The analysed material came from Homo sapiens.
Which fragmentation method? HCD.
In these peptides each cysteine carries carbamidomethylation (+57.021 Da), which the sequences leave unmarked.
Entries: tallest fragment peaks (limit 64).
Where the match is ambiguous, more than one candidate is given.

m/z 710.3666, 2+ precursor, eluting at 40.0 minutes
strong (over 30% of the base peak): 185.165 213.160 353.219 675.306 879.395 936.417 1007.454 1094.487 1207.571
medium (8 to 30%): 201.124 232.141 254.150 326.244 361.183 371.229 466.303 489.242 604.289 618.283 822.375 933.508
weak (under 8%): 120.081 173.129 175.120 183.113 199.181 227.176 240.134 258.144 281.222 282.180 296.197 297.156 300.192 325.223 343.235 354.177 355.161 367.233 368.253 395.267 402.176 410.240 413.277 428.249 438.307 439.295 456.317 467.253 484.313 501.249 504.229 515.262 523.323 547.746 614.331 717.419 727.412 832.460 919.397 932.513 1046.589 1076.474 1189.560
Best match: VILSAGGFGEQEGR (confidence 99%)
PTMs: none | Chemical formula: C61H98N18O21 | Calculated mass: 1418.7154 Da | Share of listed intensity explained: 81% | Protein's organism: Homo sapiens | Order taken from the database: V1-I2
Fragment assignments: 936.417: y9+ | 213.160: b2+ | 185.165: a2+ | 1094.487: y11+ | 675.306: y6+ | 1007.454: y10+ | 879.395: y8+ | 1207.571: y12+ | 822.375: y7+ | 326.244: b3+ | 489.242: y4+ | 232.141: y2+ | 361.183: y3+ | 466.303: b5-H2O+ | 201.124: internal-LS | 618.283: y5+ | 604.289: y12++ | 413.277: b4+ | 484.313: b5+ | 395.267: b4-H2O+ | 183.113: internal-LS-H2O | 175.120: y1+ | 1076.474: y11-H2O+ | 456.317: a5+ | 504.229: y10++ | 227.176: internal-IL | 173.129: internal-LS-CO | 523.323: b6-H2O+ | 120.081: imm(F) | 1189.560: y12-H2O+ | 199.181: internal-IL-CO | 547.746: y11++ | 919.397: y9-NH3+ | 727.412: b8-H2O+